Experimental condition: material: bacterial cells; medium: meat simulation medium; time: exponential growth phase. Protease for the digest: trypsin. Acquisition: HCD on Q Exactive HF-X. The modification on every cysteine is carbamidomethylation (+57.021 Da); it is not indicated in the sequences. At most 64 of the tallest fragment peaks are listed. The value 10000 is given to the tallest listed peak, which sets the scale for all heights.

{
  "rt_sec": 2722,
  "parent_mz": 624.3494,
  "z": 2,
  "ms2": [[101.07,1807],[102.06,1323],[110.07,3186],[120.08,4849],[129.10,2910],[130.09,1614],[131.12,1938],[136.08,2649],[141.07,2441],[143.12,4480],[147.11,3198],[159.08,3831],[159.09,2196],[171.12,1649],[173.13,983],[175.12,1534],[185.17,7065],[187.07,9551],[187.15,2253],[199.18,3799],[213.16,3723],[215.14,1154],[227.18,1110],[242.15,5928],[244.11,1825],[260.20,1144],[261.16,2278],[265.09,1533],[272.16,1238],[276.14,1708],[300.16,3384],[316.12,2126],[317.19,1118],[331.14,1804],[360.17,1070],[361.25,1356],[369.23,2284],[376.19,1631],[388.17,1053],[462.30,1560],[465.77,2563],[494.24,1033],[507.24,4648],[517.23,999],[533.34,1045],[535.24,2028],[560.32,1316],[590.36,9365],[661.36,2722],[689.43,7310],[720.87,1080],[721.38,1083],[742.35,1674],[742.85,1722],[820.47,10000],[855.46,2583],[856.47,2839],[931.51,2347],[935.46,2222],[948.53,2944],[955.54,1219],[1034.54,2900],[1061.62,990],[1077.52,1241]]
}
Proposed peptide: GELQMVGATTLK
Assignment confidence: fairly high
Modified residues: none
Chemical formula: C53H94N14O18S
Monoisotopic mass: 1246.6591 Da
Precursor mass error: +20.1 ppm
Observed mass: 1246.684 Da
Order not fixed by the main ion series: G1-E2
Fragment ions: [(101.07, "imm. Q"), (102.06, "imm. E"), (129.10, "y1-H2O"), (130.09, "y1-NH3"), (147.11, "y1"), (159.08, "a2"), (187.07, "b2"), (260.20, "y2"), (272.16, "a3"), (300.16, "b3"), (361.25, "y3"), (462.30, "y4"), (465.77, "y9-H2O 2+"), (533.34, "y5"), (590.36, "y6"), (689.43, "y7"), (820.47, "y8"), (931.51, "y9-NH3"), (948.53, "y9"), (1061.62, "y10")]